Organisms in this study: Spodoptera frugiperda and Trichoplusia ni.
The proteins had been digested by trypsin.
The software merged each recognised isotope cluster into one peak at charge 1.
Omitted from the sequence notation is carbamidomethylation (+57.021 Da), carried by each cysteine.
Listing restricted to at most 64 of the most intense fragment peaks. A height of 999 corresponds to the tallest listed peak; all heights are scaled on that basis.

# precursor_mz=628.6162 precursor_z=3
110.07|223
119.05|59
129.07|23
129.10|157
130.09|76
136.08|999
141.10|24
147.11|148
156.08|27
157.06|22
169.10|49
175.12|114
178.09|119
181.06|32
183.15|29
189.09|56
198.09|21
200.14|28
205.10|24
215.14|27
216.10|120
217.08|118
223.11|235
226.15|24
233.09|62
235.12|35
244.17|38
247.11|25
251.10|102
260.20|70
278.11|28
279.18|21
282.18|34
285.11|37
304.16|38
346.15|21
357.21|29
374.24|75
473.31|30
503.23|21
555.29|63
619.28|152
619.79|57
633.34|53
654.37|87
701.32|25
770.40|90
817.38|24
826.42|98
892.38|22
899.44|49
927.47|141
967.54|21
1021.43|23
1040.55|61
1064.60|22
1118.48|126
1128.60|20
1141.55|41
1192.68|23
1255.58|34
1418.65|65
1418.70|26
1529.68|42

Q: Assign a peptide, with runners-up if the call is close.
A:
1. YSSQYNNQEHCVNLK - 99%

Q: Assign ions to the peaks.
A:
110.07  imm H
129.10  y1-H2O
130.09  y1-NH3
136.08  imm Y
147.11  y1
198.09  SQ-H2O internal
216.10  SQ internal
223.11  a2
233.09  b2-H2O
251.10  b2
260.20  y2
278.11  YN internal
357.21  y3-NH3
374.24  y3
473.31  y4
633.34  y5
701.32  y11-NH3(2+)
770.40  y6
817.38  y13(2+)
899.44  y7
1141.55  y9
1255.58  y10
1418.65  y11
1529.68  y12-NH3

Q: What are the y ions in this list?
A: y1, y2, y3, y4, y5, y6, y7, y9, y10, y11 and y13.

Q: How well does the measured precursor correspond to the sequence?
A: The error is 0.0 ppm relative to the theoretical m/z of 628.6162.